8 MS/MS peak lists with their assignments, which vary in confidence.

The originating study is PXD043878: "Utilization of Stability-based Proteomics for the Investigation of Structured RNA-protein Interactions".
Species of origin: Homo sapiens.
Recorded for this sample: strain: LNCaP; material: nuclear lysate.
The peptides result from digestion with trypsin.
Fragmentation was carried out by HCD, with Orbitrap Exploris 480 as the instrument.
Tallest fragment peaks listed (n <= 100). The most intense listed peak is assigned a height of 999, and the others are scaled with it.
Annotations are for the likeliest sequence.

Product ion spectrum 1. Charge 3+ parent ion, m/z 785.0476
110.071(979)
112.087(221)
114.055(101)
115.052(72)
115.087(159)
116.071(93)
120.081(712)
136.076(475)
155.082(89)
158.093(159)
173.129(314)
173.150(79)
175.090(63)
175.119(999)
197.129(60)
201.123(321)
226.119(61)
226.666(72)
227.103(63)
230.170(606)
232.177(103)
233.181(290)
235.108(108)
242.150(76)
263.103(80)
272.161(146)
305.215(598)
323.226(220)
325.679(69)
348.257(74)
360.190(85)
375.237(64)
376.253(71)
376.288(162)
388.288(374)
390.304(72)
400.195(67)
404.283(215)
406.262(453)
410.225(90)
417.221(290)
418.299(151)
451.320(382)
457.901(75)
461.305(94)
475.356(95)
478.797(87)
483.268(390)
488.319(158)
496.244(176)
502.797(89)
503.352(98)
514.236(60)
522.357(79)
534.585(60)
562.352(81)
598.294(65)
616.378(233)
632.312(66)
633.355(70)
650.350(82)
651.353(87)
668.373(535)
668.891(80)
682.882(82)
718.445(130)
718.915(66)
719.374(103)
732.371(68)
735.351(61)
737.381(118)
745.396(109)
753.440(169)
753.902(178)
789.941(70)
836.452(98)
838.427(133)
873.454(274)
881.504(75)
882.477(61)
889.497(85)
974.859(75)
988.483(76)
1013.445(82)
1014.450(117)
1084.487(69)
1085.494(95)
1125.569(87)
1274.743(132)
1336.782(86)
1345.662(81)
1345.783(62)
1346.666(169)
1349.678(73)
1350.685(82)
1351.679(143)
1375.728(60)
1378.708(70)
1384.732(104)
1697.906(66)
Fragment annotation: y1 at 175.119, y5 at 483.268, y6 at 598.294, b1 at 406.262, b3 at 650.350, b4 at 737.381, b5 at 836.452, y1-NH3 at 158.093, y11-CH4SO at 1013.445, y12-CH4SO at 1084.487, b4-H2O at 719.374, immonium R-NH3 at 112.087, intact tag at 305.215
Best hit: (tmtpro)-TPM(ox)SVLQQAGGSMM(ox)DGPGPR (low); else (tmtpro)-TPM(ox)SVLQQAGGSM(ox)MDGPGPR (low)

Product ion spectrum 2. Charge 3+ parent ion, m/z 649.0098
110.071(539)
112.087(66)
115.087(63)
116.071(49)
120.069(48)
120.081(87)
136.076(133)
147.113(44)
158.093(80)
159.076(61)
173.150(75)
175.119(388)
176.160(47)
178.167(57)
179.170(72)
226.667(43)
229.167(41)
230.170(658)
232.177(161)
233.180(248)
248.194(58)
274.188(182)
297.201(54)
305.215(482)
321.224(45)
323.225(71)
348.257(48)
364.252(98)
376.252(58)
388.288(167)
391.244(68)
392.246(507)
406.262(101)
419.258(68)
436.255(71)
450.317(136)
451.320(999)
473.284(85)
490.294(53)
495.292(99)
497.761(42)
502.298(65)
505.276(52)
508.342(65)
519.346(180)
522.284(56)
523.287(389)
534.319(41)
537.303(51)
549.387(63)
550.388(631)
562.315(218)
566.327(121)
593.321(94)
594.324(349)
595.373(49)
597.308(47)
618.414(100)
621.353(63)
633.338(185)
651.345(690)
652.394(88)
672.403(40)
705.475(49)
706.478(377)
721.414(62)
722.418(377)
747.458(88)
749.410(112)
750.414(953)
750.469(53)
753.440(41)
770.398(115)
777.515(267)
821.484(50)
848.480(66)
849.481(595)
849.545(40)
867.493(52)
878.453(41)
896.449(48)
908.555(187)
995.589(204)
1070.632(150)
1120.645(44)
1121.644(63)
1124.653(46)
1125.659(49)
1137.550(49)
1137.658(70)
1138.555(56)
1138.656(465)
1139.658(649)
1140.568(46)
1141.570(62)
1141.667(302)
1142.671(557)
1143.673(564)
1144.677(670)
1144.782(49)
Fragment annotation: y1 at 175.119, y2 at 274.188, y4 at 502.298, y5 at 633.338, y6 at 770.398, b1 at 406.262, b2 at 519.346, b3 at 618.414, b4 at 747.458, y1-NH3 at 158.093, immonium H at 110.071, immonium R-NH3 at 112.087, intact tag at 305.215
Best hit: (tmtpro)-TLVEANNEHMVEVR (high)

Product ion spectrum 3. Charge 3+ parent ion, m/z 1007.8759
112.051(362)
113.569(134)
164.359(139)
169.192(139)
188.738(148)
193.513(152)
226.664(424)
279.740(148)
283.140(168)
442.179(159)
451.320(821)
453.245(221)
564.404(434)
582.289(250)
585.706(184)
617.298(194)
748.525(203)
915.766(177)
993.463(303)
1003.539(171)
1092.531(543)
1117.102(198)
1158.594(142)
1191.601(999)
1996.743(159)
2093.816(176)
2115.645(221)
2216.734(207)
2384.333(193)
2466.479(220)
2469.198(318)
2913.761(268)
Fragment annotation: y1 at 451.320, y2 at 564.404, y4 at 748.525, b7 at 993.463, b8 at 1092.531, b9 at 1191.601, internal-PGAG at 283.140, internal-PGAGAV at 453.245
Best hit: (tmtpro)-NAIDDGCVVPGAGAVEVAMAEALIK(tmtpro) (high)

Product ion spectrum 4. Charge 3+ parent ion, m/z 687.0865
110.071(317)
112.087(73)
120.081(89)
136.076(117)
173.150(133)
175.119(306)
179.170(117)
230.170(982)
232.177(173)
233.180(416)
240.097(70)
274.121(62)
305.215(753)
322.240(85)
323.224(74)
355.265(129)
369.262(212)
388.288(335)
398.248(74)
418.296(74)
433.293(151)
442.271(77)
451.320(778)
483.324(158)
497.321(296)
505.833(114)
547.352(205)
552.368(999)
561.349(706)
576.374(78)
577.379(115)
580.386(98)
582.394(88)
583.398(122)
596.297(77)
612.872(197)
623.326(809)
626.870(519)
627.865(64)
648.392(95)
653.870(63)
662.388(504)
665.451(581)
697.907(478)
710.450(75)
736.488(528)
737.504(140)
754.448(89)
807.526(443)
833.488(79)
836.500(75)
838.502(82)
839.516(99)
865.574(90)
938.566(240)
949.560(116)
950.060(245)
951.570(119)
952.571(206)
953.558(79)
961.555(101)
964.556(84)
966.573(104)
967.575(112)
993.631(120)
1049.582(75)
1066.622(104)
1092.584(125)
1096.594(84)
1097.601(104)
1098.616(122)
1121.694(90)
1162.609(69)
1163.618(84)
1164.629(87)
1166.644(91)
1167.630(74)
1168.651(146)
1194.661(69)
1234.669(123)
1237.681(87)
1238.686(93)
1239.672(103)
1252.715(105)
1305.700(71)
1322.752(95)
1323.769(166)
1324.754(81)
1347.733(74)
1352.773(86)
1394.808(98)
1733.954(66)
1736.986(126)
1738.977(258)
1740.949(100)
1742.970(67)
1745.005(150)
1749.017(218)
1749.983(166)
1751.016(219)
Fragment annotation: y1 at 451.320, y2 at 552.368, y3 at 665.451, y4 at 736.488, y5 at 807.526, y6 at 938.566, y7 at 1066.622, y9 at 1322.752, b1²⁺ at 369.262, b2 at 865.574, b2²⁺ at 433.293, b3 at 993.631, b3²⁺ at 497.321, b4 at 1121.694, b4²⁺ at 561.349, b5²⁺ at 626.870, b6 at 1323.769, b6²⁺ at 662.388, b7 at 1394.808, b7²⁺ at 697.907, b8²⁺ at 754.448, b6-NH3²⁺ at 653.870, internal-MAA at 274.121, intact tag at 305.215
Best hit: (tmtpro)-K(tmtpro)QQQMAALTK(tmtpro) (very high)

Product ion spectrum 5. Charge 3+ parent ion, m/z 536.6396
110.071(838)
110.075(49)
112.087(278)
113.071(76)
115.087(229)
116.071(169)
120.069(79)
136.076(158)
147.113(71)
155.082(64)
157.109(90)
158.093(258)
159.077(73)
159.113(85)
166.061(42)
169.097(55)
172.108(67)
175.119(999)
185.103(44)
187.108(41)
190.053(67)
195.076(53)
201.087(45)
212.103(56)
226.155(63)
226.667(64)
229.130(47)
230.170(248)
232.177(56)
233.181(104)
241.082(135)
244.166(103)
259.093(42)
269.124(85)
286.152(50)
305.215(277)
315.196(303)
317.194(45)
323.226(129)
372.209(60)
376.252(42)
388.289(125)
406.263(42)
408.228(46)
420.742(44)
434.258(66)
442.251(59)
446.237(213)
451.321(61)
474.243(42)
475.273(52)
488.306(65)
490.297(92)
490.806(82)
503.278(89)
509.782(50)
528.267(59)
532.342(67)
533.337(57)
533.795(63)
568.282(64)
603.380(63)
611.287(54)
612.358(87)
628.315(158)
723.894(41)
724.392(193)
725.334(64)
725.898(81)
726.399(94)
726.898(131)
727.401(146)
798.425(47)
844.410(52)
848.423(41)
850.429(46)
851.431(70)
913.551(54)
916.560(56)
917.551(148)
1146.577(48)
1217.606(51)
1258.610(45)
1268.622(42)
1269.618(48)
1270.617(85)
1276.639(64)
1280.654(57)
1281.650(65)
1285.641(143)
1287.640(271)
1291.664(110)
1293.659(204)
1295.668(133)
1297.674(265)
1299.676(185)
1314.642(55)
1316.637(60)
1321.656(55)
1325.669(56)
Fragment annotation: y1 at 175.119, y4 at 474.243, y6 at 628.315, b1 at 434.258, b3²⁺ at 490.806, y1-H2O at 157.109, y1-NH3 at 158.093, y6-NH3 at 611.287, y7-NH3 at 725.334, a1 at 406.263, immonium R-NH3 at 112.087, intact tag at 305.215
Best hit: (tmtpro)-EK(tmtpro)NPGNQGR (high)

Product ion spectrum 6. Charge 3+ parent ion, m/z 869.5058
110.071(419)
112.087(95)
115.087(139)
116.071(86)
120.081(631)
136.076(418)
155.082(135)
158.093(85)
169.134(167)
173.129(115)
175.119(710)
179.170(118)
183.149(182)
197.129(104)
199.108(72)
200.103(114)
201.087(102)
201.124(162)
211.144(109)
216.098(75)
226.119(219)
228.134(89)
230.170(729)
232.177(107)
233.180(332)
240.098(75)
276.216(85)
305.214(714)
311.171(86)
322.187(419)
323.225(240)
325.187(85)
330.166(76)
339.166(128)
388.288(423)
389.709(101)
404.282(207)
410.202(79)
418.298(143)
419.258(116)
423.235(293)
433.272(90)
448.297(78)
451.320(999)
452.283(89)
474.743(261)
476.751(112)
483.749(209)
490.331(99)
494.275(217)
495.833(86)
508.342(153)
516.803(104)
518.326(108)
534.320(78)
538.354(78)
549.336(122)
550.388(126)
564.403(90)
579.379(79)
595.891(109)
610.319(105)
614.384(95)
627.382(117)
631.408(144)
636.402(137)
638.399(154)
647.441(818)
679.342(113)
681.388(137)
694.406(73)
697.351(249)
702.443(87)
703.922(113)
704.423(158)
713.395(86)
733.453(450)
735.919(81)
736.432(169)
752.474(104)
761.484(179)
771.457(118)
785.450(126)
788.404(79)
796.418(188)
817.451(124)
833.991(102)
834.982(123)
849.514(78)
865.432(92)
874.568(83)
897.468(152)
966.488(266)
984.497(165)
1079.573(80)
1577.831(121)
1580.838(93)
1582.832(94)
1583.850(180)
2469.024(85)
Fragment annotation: y1 at 451.320, y2 at 550.388, y3 at 647.441, y4 at 761.484, y5 at 874.568, b5²⁺ at 549.336, b8²⁺ at 735.919, b9²⁺ at 817.451, immonium Y at 136.076, intact tag at 305.214
Best hit: (tmtpro)-M(ox)GVGK(tmtpro)LEMYVLNPVK(tmtpro) (high); else (tmtpro)-MGVGK(tmtpro)LEM(ox)YVLNPVK(tmtpro) (very low)

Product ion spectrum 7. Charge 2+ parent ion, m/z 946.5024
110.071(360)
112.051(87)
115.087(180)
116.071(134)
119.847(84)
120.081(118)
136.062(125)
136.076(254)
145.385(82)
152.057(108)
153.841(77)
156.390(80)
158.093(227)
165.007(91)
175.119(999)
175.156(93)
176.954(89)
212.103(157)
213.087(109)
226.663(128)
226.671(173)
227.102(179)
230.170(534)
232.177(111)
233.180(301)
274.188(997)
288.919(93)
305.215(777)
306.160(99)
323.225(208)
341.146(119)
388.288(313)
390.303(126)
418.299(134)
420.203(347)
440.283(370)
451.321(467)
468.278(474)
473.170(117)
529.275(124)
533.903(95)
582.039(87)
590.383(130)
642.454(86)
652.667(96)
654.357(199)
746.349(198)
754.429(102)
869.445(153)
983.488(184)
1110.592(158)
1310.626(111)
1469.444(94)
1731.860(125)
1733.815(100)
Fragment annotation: y1 at 451.321, y7 at 1110.592, b1 at 468.278, b2 at 654.357, b4 at 869.445, b5 at 983.488, a1 at 440.283, a3 at 754.429, immonium Y at 136.076, intact tag at 305.215
Best hit: (tmtpro)-YWQSNMNNVK(tmtpro) (very high)

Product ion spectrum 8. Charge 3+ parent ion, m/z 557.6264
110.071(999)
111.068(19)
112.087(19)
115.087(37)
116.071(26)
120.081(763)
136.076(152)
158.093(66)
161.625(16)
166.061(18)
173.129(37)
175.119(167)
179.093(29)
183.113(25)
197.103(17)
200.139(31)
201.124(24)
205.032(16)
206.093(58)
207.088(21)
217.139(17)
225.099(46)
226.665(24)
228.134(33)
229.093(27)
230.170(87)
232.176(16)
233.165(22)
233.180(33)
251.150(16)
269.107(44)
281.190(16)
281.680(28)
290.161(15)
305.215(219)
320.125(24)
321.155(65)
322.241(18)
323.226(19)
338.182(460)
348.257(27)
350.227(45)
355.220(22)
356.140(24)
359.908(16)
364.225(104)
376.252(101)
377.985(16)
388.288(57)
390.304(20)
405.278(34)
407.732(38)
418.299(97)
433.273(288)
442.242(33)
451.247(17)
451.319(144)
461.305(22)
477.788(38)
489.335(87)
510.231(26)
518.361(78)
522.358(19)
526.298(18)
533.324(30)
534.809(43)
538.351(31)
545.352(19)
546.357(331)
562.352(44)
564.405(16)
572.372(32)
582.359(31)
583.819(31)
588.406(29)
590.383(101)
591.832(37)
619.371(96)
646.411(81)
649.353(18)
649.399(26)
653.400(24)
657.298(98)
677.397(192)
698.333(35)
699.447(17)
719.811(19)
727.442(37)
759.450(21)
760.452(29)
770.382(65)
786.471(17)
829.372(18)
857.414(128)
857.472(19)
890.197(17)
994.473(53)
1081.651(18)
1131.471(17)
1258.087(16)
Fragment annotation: y1 at 175.119, y2 at 338.182, y4 at 510.231, y5 at 657.298, y6 at 770.382, y7 at 857.414, y8 at 994.473, b1 at 433.273, b2 at 546.357, b3 at 677.397, b4²⁺ at 407.732, b5²⁺ at 451.247, y1-NH3 at 158.093, y2-NH3 at 321.155, b5-H2O²⁺ at 442.242, a1 at 405.278, a2 at 518.361, a3 at 649.399, internal-SL-CO at 173.129, internal-SL-H2O at 183.113, internal-HS-CO at 197.103, internal-SL at 201.124, internal-HS-H2O at 207.088, internal-HS at 225.099, internal-MH at 269.107, internal-FGD at 320.125, internal-MHS at 356.140, immonium H at 110.071, immonium R-NH3 at 112.087, immonium F at 120.081, immonium Y at 136.076, intact tag at 305.215
Best hit: (tmtpro)-QLMHSLFGDYR (very high)